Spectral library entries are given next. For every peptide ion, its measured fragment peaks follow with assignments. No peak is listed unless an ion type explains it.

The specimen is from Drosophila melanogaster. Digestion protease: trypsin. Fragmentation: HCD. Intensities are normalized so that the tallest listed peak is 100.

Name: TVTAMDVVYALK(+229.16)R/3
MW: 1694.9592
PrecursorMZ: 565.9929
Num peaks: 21
112.087 6 imm. R-NH3
136.076 24 imm. Y
158.093 5 y1-NH3
173.129 100 a2
175.119 41 y1
201.124 23 b2
230.171 34 whole tag
284.162 6 b3-H2O
318.113 12 int(AMD)
419.161 8 int(TAMD)
489.820 5 y6++
539.354 7 y7++
596.868 6 y8++
597.369 8 y8++ 13C
653.389 5 y9-H2O++
716.501 4 y4
748.432 6 y11++
862.540 4 y5-NH3
863.542 4 y5-NH3 13C
879.561 10 y5
978.634 7 y6
P(correct): 0.99